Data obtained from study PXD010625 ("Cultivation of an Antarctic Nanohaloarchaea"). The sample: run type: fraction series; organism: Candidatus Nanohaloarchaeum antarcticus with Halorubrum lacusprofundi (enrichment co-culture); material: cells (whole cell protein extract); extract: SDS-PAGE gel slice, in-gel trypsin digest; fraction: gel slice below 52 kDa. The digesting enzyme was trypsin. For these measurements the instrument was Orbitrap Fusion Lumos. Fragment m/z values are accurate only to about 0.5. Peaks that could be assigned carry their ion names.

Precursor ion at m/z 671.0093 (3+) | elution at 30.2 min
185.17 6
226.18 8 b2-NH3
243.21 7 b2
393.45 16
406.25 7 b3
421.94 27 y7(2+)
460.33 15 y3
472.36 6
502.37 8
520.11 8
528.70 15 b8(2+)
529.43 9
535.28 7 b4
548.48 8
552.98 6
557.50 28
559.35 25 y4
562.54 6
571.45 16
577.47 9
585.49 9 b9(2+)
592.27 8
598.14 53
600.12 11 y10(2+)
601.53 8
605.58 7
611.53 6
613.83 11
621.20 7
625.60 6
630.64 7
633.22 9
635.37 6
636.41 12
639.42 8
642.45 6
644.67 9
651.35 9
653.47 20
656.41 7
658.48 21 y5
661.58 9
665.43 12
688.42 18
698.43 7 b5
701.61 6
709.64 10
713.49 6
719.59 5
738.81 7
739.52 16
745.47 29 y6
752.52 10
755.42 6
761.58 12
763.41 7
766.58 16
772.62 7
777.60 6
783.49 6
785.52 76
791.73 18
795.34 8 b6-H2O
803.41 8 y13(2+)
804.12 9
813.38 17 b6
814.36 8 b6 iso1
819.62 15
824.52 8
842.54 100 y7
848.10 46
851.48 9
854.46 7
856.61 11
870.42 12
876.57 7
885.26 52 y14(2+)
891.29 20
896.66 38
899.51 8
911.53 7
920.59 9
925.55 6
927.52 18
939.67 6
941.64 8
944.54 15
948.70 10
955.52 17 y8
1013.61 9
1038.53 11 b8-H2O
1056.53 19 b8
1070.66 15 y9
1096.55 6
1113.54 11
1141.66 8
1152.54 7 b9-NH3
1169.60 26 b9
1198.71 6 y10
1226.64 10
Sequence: NKYEYDKDIPSVVLD[Carbamidomethyl]R
Reliability: moderate